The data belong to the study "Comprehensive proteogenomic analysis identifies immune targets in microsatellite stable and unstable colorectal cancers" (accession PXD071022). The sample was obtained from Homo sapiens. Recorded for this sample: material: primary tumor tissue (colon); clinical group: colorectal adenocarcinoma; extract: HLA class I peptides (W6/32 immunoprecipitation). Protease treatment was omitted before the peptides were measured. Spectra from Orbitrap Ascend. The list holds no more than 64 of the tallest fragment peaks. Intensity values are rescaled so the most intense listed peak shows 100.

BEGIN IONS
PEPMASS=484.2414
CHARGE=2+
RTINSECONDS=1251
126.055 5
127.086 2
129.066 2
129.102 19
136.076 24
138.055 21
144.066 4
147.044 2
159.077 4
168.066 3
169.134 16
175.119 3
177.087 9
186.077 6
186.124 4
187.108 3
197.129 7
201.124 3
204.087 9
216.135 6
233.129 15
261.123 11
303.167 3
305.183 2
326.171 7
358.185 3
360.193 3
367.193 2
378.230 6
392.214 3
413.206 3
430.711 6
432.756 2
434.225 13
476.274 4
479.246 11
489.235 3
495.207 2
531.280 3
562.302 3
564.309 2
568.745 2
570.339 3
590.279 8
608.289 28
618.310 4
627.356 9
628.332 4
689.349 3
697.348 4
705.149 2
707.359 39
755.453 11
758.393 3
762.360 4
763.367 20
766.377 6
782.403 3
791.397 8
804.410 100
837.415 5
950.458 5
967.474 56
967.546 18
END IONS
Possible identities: {"YPVESSKSA": "99%"}
PTMs: none
Precursor error: +2.5 ppm
Share of listed intensity explained: 63%
Protein's organism: Homo sapiens
Precursor neutral mass: 966.468 Da
Order not shown by the fragments: S8-A9
Peaks accounted for: immonium Y at 136.076, y2-H2O+ at 159.077, internal PV-CO at 169.134, y2+ at 177.087, internal PV at 197.129, internal SK at 216.135, a2+ at 233.129, b2+ at 261.123, internal SSK at 303.167, y3+ at 305.183, internal PVE at 326.171, b3+ at 360.193, y4+ at 392.214, internal PVES at 413.206, b8-H2O++ at 430.711, y5+ at 479.246, b4+ at 489.235, y6-H2O+ at 590.279, y6+ at 608.289, internal PVESSK at 628.332, y7-H2O+ at 689.349, y7+ at 707.359, b7+ at 791.397, y8+ at 804.410, precursor+ at 967.474